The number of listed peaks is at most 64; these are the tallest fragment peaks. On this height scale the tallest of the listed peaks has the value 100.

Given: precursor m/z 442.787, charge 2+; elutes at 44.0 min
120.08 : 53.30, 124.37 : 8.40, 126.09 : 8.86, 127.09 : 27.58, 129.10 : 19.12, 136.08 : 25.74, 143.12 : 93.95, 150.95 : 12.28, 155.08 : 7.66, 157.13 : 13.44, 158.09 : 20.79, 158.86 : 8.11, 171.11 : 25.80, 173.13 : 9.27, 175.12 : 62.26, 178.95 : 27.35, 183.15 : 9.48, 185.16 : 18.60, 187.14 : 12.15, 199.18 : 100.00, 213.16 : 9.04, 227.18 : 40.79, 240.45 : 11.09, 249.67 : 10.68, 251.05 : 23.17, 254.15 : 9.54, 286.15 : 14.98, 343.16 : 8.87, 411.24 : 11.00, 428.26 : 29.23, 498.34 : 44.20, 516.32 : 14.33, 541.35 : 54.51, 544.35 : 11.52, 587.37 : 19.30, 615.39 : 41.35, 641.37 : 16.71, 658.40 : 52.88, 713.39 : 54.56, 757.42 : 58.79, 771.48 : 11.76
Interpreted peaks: {"y1-NH3": 158.09, "y1": 175.12, "a2": 199.18, "b2": 227.18, "y4": 516.32, "y5": 587.37, "y6-NH3": 641.37, "y6": 658.40, "y7": 771.48}
Likeliest peptide: LLAAGLK(carb)R, 85%
Modified residues: carbamylation on K7 | Molecular formula: C39H73N13O10 | Theoretical neutral mass: 883.5603 Da | Intensity explained: 30% | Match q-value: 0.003 | Protein match: tRNA wybutosine-synthesizing protein 4 (PTSG_08320, F2UJC8) | Residues: 236-243 | Protein's organism: Salpingoeca rosetta | Order taken from the database: G5-K7

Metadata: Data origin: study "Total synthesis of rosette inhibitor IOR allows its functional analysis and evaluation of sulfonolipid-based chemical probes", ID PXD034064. Digestion: trypsin.